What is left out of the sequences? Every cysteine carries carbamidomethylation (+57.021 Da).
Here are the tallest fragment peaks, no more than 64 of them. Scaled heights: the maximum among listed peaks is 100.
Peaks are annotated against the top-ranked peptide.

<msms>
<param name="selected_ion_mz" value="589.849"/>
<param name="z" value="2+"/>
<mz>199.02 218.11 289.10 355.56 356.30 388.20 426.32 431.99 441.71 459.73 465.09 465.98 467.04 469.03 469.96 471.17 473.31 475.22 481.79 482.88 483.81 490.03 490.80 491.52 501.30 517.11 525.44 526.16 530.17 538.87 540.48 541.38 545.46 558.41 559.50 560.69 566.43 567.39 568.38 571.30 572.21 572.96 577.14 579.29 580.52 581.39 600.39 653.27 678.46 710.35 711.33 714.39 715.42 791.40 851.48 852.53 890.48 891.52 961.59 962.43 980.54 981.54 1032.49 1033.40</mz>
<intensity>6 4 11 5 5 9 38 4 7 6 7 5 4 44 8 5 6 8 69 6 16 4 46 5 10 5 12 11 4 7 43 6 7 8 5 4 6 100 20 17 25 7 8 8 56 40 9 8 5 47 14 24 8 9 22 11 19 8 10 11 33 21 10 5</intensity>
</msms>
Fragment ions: y(2) at 218.11; y(3) at 289.10; y(4) at 388.20; y(5) at 501.30; y(6) at 600.39; y(7) at 714.39; y(8) at 851.48; y(8)++ at 426.32; y(9) at 980.54; y(9)++ at 490.80; y(10)++ at 540.48; b(2) at 199.02; b(4) at 465.09; b(5) at 579.29; b(6) at 678.46; b(7) at 791.40; b(8) at 890.48; b(9) at 961.59; b(10) at 1032.49; y(9)-H2O at 962.43; prec-H2O++ at 580.52; y(7) iso1 at 715.42; y(8) iso1 at 852.53; b(8) iso1 at 891.52; y(9) iso1 at 981.54; b(10) iso1 at 1033.40
Plausible peptides:
1. VVEHNVLVAAK: near certain, 99%
Mods: none
Calculated mass: 1177.6819 Da
Explained intensity: 44%
Bonds covered: 10 of 10
Species: Chlamydomonas reinhardtii
Observed mass: 1177.683 Da
Order not fixed by the main ion series: none

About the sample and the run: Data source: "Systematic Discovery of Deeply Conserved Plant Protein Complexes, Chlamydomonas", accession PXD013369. Species of origin: Chlamydomonas reinhardtii. Sample conditions: run type: fraction series; strain: UTEX 2337 (cell wall-less); material: whole cells; extract: nuclear extract (CelLytic PN kit); method: size exclusion fractionation (BioSep-SEC-s4000), Orbitrap Fusion; fraction: 14. Protease used: trypsin. MS2 resolution: low (0.5 m/z tolerance).